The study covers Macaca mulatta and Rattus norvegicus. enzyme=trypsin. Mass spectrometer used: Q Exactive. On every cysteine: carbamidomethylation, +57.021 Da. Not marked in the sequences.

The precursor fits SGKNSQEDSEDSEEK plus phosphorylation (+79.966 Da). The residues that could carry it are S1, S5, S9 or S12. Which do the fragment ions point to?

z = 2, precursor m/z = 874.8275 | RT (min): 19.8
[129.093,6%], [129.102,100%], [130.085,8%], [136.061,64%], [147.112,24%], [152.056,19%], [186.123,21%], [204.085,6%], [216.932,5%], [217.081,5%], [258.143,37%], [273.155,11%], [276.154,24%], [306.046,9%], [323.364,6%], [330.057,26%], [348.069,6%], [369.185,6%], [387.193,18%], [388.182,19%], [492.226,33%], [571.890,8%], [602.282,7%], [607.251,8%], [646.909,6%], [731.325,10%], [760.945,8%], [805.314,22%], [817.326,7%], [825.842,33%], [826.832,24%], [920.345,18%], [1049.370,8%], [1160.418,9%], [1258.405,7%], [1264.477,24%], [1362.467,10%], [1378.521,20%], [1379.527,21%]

y4 at 492.226 and y5 at 607.251: consistent with S9, not with S12. The ion evidence from b6 at 602.282 and b7 at 731.325 matches a modified S9 and not a modification on S5. Checked against b3 at 273.155, b7 at 731.325 and y11 at 1362.467: S9 fits, no fit for S1. With the modification at S9, the peptide reads SGKNSQEDS[+79.9663]EDSEEK.

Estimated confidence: 99%
Ion assignments: 129.102 is y1-H2O, 130.085 is y1-NH3, 147.112 is y1, 186.123 is internal-GK, 217.081 is internal-SE, 258.143 is y2-H2O, 273.155 is b3, 276.154 is y2, 369.185 is b4-H2O, 387.193 is b4, 492.226 is y4, 602.282 is b6, 607.251 is y5, 731.325 is b7, 805.314 is y7-H3PO4, 825.842 is prec-H3PO4++, 920.345 is y8-H3PO4, 1049.370 is y9-H3PO4, 1258.405 is y10-NH3, 1264.477 is y11-H3PO4, 1362.467 is y11, 1378.521 is y12-H3PO4, 1379.527 is y12-H3PO4 iso1